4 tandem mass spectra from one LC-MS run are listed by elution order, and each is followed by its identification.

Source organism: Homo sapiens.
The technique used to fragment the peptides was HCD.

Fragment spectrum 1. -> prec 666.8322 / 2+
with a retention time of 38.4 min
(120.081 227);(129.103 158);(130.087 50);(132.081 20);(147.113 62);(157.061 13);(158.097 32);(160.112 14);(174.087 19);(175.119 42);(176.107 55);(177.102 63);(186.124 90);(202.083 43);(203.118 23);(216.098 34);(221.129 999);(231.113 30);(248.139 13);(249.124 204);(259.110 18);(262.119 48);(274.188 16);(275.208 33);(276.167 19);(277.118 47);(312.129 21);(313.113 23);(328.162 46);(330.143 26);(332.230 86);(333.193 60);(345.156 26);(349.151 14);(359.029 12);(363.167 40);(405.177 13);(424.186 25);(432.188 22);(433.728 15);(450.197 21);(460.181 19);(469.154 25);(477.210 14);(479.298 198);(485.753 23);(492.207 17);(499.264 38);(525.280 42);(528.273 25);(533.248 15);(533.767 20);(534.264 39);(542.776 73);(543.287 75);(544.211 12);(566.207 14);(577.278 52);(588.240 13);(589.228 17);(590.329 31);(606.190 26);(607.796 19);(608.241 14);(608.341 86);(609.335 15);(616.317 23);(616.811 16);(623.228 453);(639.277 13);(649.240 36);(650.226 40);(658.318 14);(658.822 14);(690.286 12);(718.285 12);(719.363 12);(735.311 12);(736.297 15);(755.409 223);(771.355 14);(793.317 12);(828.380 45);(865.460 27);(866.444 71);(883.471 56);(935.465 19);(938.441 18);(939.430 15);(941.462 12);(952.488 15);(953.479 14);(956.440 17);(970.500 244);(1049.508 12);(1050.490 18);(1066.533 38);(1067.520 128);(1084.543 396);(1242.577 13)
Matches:
- TFNSQFEFGKK	99%
Annotation:
F immonium: 120.081
y1-H2O: 129.103
y1-NH3: 130.087
y1: 147.113
int NS-CO: 174.087
int GK: 186.124
int NS: 202.083
int SQ: 216.098
a2: 221.129
b2-H2O: 231.113
b2: 249.124
int FE-H2O: 259.110
int FN: 262.119
y2: 275.208
int FE: 277.118
int NSQ-H2O: 312.129
int NSQ: 330.143
y3: 332.230
int FGK: 333.193
b3-H2O: 345.156
int FNS: 349.151
b3: 363.167
int QFE: 405.177
int FEF: 424.186
b4-H2O: 432.188
y7-NH3++: 433.728
b4: 450.197
int FNSQ: 477.210
y4: 479.298
y8++: 485.753
int SQFE: 492.207
y9-H2O++: 533.767
y9-NH3++: 534.264
y9++: 542.776
y5-H2O: 590.329
y10-NH3++: 607.796
y5: 608.341
precursor-NH3++: 658.318
precursor-NH3++ isotope: 658.822
y6: 755.409
y7-H2O: 865.460
y7-NH3: 866.444
y7: 883.471
y8-H2O: 952.488
y8-NH3: 953.479
y8: 970.500
y9-H2O: 1066.533
y9-NH3: 1067.520
y9: 1084.543

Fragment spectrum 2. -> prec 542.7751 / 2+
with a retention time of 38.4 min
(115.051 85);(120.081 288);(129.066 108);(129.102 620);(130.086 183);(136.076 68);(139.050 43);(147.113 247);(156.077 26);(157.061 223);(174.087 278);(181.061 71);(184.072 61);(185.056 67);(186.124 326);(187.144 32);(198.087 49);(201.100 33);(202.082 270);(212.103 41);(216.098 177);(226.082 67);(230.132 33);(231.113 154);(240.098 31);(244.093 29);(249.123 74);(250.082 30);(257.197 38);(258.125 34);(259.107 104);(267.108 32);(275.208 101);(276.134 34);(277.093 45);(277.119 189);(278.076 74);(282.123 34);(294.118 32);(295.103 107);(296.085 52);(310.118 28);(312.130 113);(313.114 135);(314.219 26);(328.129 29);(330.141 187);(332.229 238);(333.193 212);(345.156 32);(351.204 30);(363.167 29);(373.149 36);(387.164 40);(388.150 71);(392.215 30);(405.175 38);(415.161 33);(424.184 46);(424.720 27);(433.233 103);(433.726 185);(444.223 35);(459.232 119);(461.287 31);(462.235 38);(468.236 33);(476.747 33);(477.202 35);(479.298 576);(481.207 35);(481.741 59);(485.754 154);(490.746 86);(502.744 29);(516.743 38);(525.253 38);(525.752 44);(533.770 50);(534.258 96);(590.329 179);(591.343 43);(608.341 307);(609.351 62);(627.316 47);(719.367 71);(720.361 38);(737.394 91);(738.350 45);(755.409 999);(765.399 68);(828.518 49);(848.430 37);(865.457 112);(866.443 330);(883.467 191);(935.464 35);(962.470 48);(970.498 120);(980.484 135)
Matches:
- NSQFEFGKK	99%
Annotation:
F immonium: 120.081
y1-H2O: 129.102
y1-NH3: 130.086
y1: 147.113
a2: 174.087
b2-H2O: 184.072
b2-NH3: 185.056
int GK: 186.124
int SQ-H2O: 198.087
b2: 202.082
int SQ: 216.098
int FE-CO: 249.123
y2-H2O: 257.197
int FE-H2O: 259.107
y2: 275.208
int QF: 276.134
int FE: 277.119
b3-H2O: 312.130
b3-NH3: 313.114
y3-H2O: 314.219
b3: 330.141
y3: 332.229
int FGK: 333.193
int SQF-H2O: 345.156
int SQF: 363.167
int QFE-H2O: 387.164
int QFE: 405.175
int FEF: 424.184
y7-H2O++: 433.233
y7-NH3++: 433.726
y4-H2O: 461.287
int EFGK: 462.235
y8-H2O++: 476.747
y4: 479.298
int FEFG: 481.207
y8++: 485.754
precursor-H2O++: 533.770
precursor-NH3++: 534.258
y5-H2O: 590.329
y5: 608.341
y6-H2O: 737.394
y6: 755.409
y7-H2O: 865.457
y7-NH3: 866.443
y7: 883.467
y8: 970.498

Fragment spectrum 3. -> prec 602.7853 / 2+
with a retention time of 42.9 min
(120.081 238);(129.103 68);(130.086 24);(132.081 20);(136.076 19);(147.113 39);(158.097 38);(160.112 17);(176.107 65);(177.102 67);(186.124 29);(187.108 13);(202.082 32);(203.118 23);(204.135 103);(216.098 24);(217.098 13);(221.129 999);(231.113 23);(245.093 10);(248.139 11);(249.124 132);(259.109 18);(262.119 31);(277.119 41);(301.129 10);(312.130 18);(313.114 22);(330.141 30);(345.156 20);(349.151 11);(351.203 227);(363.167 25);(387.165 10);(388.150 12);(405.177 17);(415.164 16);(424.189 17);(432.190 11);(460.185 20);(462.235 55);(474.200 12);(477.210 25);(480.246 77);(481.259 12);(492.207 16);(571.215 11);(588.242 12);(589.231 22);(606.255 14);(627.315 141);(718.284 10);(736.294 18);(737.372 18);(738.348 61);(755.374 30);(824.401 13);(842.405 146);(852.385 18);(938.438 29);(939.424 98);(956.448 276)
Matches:
- TFNSQFEFGK	99%
Annotation:
F immonium: 120.081
y1-H2O: 129.103
y1-NH3: 130.086
y1: 147.113
y2-H2O: 186.124
y2-NH3: 187.108
int NS: 202.082
y2: 204.135
int SQ: 216.098
a2: 221.129
b2-H2O: 231.113
b2: 249.124
int FE-H2O: 259.109
int FN: 262.119
int FE: 277.119
int NSQ-H2O: 312.130
int NSQ: 330.141
b3-H2O: 345.156
int FNS: 349.151
y3: 351.203
b3: 363.167
int QFE-H2O: 387.165
int QFE: 405.177
int FEF: 424.189
b4-H2O: 432.190
y4-H2O: 462.235
int FNSQ: 477.210
y4: 480.246
int SQFE: 492.207
y5: 627.315
y6-NH3: 738.348
y6: 755.374
y7-H2O: 824.401
y7: 842.405
y8-H2O: 938.438
y8-NH3: 939.424
y8: 956.448

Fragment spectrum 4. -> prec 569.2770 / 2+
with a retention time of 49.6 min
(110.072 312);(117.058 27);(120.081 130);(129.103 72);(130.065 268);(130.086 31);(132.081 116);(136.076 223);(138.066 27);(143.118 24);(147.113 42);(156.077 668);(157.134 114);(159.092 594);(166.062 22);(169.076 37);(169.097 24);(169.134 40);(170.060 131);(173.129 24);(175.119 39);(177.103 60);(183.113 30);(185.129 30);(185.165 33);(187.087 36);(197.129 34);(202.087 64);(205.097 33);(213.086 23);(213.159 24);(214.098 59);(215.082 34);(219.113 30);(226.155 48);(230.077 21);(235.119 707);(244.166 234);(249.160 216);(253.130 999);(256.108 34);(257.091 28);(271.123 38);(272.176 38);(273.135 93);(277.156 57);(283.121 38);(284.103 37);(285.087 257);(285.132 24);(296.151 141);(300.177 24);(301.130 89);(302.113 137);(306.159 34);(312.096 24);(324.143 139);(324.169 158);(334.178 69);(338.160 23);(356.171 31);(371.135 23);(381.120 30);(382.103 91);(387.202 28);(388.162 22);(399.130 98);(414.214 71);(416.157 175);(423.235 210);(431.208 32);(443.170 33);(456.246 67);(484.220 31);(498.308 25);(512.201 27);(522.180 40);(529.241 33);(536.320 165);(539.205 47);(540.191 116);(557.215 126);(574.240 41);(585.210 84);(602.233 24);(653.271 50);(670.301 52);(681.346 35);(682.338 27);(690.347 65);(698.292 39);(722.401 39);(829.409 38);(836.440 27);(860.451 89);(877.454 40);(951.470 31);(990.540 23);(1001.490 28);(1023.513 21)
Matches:
- WDNWIVAPH	99%
Annotation:
H immonium: 110.072
y1-H2O: 138.066
y1: 156.077
W immonium: 159.092
int AP: 169.097
int IV-CO: 185.165
int IV: 213.159
int DN: 230.077
y2-H2O: 235.119
y2: 253.130
int NW-CO: 273.135
b2-H2O: 284.103
int NW: 301.130
b2: 302.113
y3: 324.169
a3: 388.162
b3-NH3: 399.130
int NWI: 414.214
b3: 416.157
y4: 423.235
int DNWI: 529.241
y5: 536.320
a4: 574.240
b4-NH3: 585.210
b4: 602.233
b5-NH3: 698.292
y6: 722.401
y7: 836.440
y8: 951.470